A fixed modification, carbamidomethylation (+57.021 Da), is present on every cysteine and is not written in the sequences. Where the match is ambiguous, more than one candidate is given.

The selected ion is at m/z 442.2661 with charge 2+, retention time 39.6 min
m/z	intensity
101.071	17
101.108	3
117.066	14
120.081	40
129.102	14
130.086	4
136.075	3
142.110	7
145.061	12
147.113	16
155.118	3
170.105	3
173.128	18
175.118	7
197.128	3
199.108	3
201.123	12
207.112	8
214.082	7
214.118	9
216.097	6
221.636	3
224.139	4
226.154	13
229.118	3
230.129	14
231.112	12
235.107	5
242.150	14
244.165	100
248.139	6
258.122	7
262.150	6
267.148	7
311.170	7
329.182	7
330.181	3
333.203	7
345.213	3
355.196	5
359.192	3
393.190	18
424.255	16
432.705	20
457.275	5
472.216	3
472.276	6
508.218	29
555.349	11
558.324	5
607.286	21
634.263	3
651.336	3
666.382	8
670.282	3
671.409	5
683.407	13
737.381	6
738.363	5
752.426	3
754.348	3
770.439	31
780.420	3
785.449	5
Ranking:
  LSQLPTPK, 0.99
Formula: C40H70N10O12
Calculated monoisotopic mass: 882.5175 Da
Explained intensity: 46%
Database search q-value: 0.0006
Order taken from the database: none
Interpreted peaks:
101.071	imm. Q
101.108	imm. K
129.102	y1-H2O+
130.086	y1-NH3+
147.113	y1+
173.128	a2+
201.123	b2+
221.636	y4++
226.154	y2-H2O+
244.165	y2+
311.170	b3-H2O+
329.182	b3+
333.203	y6-H2O++
345.213	y3+
424.255	b4-H2O+
555.349	y5+
666.382	y6-NH3+
683.407	y6+
752.426	y7-H2O+
770.439	y7+
Probable second peptide in the scan: VNLTGPVGK (2+), giving b2+ 214.118, y5+ 457.275, y6+ 558.324, y7+ 671.409, y8+ 785.449

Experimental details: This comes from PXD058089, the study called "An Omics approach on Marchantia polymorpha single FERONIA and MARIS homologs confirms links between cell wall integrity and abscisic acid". Derived from Marchantia polymorpha. Peptides were generated by digestion with trypsin. These are HCD spectra acquired on Q Exactive Plus.